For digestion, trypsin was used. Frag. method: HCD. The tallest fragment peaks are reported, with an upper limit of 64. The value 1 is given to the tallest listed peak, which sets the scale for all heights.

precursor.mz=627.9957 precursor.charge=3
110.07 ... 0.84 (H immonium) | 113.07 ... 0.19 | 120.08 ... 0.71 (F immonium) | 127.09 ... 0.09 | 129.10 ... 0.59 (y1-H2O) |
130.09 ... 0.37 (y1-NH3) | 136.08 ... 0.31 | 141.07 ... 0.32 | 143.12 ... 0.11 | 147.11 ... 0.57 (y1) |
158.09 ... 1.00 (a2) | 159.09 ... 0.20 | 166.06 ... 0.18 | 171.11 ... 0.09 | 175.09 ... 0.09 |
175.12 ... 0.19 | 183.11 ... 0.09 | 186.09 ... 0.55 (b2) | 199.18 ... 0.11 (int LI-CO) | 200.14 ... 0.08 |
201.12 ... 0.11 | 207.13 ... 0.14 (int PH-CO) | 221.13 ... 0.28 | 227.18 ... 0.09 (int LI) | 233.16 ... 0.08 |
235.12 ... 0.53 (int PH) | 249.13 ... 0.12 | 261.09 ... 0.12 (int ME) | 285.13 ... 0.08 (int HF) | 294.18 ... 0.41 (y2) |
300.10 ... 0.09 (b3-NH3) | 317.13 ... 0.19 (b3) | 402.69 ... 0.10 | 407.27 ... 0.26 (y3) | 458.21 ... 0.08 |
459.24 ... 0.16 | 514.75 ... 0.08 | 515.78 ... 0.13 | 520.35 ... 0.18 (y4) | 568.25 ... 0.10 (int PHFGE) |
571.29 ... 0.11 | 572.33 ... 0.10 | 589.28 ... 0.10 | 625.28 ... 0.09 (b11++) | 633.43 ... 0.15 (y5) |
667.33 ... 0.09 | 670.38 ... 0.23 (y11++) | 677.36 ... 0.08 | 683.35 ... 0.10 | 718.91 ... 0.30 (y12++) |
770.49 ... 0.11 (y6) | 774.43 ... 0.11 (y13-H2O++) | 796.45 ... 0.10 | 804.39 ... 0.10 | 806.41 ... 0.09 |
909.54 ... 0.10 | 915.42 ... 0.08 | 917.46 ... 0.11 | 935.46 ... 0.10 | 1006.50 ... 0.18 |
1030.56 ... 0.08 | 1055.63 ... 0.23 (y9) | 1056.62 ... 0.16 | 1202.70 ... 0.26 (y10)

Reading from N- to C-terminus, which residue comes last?
K, lysine.

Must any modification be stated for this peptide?
No, there is none to report.

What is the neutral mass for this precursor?
Subtract 1.00728 from the m/z and multiply the result by 3: 1880.965 Da.

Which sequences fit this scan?
NAMEPHFGEVHLILFK
Reliability: secure, 99%